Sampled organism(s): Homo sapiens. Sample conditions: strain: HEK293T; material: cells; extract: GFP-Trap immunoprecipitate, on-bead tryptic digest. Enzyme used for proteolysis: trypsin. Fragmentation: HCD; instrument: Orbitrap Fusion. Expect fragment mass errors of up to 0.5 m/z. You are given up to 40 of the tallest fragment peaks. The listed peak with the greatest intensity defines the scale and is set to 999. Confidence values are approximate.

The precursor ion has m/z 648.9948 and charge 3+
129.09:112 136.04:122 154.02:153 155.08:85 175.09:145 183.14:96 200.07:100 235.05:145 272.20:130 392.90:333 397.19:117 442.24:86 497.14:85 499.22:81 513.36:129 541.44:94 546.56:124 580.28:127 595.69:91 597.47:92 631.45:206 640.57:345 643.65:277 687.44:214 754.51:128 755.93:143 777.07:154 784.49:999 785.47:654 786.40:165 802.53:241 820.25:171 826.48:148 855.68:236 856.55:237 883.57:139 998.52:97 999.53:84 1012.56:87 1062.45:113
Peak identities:
y(1)-H2O: 129.09
b(2): 235.05
y(7)(2+): 392.90
y(8)(2+): 442.24
y(4): 513.36
y(12)-H2O(2+): 631.45
y(12)(2+): 640.57
y(6): 687.44
y(15)(2+): 777.07
y(7): 784.49
y(7) iso1: 785.47
b(9): 820.25
y(8): 883.57
y(9): 1012.56
b(11): 1062.45
Proposed sequence: SM[Oxidation]GTGDTPGLEVPSSPLRK (99%)
Chemical formula: C81H137N23O30S
Monoisotopic mass: 1943.9622 Da
Matched intensity: 53%
Cleavages seen: 9 of 18
Protein: Zinc finger C3HC-type protein 1 (ZC3HC1, Q86WB0)
Protein positions: 381-399
Protein's organism: Homo sapiens
Observed mass: 1943.963 Da
Residues the ladder does not order: S1-M2, G3-T4, G5-T7, P8-G9, P16-K19